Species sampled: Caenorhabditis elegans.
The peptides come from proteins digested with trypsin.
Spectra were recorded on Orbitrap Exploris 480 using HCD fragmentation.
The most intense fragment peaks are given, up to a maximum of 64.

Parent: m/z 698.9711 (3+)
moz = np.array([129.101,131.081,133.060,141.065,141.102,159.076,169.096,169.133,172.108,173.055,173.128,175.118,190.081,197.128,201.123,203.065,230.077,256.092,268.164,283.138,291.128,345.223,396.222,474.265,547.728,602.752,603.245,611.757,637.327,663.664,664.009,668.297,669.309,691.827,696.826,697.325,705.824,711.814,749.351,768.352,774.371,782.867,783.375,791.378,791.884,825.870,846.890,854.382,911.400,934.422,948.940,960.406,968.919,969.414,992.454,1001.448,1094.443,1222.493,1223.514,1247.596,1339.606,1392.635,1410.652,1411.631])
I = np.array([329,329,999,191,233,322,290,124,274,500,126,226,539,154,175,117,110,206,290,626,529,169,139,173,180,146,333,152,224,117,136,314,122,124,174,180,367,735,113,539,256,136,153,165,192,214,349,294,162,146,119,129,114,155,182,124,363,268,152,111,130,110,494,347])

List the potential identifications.
ASDNGDLSLQC(+57.02)C(+57.02)HYEGLR
Probability: 0.99
Other candidates: none

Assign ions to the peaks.
131.081: a2 | 141.065: b2-H2O | 159.076: b2 | 175.118: y1 | 256.092: b3-H2O | 345.223: y3 | 474.265: y4 | 547.728: y8++ | 602.752: y9-H2O++ | 603.245: y9-NH3++ | 611.757: y9++ | 637.327: y5 | 668.297: y10++ | 711.814: y11++ | 768.352: y12++ | 825.870: y13++ | 854.382: y14++ | 911.400: y15++ | 934.422: y7 | 960.406: y16-NH3++ | 968.919: y16++ | 969.414: y16++ isotope | 1001.448: b10 | 1094.443: y8 | 1222.493: y9

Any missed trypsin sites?
Zero missed sites.

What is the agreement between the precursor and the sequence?
The m/z should be 698.9704 in theory, so the error is +0.9 ppm.

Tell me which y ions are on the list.
y1, y3, y4, y5, y7, y8, y9, y10, y11, y12, y13, y14, y15 and y16.

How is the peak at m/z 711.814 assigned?
m/z 711.814 is assigned as y11++, that is, the last 11 residues (SLQCCHYEGLR), charge 2+.